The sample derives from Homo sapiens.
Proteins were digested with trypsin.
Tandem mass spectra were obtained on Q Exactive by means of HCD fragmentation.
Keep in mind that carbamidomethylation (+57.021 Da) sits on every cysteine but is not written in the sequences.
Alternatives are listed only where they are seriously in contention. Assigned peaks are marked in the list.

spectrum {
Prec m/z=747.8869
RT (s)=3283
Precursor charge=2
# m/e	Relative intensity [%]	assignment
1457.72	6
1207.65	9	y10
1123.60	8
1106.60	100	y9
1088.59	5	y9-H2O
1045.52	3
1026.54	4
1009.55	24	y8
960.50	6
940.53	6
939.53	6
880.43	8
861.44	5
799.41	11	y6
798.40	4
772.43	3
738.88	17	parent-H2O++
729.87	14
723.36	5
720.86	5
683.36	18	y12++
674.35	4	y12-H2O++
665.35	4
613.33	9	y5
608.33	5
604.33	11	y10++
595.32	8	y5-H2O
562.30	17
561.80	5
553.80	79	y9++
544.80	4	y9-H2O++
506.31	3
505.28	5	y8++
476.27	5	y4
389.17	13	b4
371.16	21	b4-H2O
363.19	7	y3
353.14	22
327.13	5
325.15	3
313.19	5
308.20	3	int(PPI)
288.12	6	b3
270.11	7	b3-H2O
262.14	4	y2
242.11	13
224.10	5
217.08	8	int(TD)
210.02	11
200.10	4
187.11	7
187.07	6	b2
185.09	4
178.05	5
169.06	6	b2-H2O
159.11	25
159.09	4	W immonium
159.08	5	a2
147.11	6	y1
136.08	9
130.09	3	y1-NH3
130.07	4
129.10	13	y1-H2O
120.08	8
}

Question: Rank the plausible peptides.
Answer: Q(+0.98)GTTPPIWHLTDK
Match confidence: 99%
Alternative assignments: n/a

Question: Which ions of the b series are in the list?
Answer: b2, b3 and b4.

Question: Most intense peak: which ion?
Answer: The ion observed at m/z 1106.60 is y9. It represents the last 9 residues (PPIWHLTDK), charge 1+.

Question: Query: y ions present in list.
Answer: y1, y2, y3, y4, y5, y6, y8, y9, y10 and y12.